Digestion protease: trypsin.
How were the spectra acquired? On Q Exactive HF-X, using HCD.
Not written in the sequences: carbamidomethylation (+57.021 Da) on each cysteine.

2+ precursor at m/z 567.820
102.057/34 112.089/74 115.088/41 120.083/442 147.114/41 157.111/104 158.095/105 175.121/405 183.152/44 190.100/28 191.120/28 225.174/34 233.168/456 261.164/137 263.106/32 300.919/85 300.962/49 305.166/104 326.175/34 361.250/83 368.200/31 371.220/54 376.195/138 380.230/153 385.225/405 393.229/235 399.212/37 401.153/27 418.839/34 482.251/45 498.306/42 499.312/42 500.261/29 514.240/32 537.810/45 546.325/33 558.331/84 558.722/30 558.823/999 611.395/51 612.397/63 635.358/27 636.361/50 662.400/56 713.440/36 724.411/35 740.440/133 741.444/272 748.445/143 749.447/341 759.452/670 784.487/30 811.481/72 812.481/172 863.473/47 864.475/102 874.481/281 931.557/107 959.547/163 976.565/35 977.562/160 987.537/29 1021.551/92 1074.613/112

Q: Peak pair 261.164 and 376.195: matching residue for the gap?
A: The spacing of 115.031 matches aspartate (D), whose residue mass is 115.027.

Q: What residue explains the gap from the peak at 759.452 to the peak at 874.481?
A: The peaks are 115.029 apart, matching aspartate (D) with residue mass 115.027.

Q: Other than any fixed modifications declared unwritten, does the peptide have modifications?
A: No modifications to list.

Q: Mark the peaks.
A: F immonium at 120.083; y1 at 147.114; a2 at 233.168; b2 at 261.164; y3 at 361.250; b3 at 376.195; y7 2+ at 380.230; int(PGMI) at 399.212; int(DPGM) at 401.153; int(PGMIT) at 500.261; y6 at 662.400; y7-H2O at 741.444; y7 at 759.452; y8 at 874.481; y9 at 1021.551

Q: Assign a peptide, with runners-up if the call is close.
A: IFDPGMITLK - highly likely
Further peaks fit a co-eluting peptide: RLDILEAFR (2+, m/z 566.84): y1 at 175.121; b3 at 385.225; y3 at 393.229; b4 at 498.306; b5 at 611.395; y5 at 635.358; b6 at 740.440; y6 at 748.445; b7 at 811.481; y7 at 863.473; y8 at 976.565